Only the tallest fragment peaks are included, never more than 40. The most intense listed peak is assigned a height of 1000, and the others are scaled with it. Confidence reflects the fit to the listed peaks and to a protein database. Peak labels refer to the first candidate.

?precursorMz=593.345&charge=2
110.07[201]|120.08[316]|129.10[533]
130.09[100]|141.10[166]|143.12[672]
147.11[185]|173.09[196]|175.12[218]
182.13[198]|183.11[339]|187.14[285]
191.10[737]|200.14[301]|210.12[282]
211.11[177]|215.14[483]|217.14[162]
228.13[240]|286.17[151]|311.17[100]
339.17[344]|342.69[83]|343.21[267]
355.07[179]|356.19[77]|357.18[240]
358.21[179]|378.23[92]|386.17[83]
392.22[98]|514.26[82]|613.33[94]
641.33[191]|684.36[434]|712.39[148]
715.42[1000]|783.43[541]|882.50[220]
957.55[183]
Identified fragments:
y(2) 191.10
b(8) 783.43
b(7) 684.36
int(GAV) 228.13
b(9) 882.50
y(2)-H2O 173.09
y(3)-H2O 286.17
b(8) 2+ 392.22
b(6) 613.33
b(7) 2+ 342.69
Best candidate: IKE(+57.02)AGGAVVLTA (prob. 0.20) / (+57.02)-IKEAGGAVVLTA (prob. 0.10) / IK(+57.02)EAGGAVVLTA (prob. 0.05)
Neutral mass: 1184.675 Da

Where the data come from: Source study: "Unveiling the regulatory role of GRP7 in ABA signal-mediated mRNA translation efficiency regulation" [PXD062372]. Source organism: Arabidopsis thaliana. Conditions of this sample: material: seedlings, 3 days old; strain: Col-0; genotype: pACTIN2::FLAG-eL18y transgenic; extract: anti-FLAG immunoprecipitate; method: in-gel digest, nanoLC-MS/MS Q Exactive. Digest: trypsin. The technique used to fragment the peptides was HCD.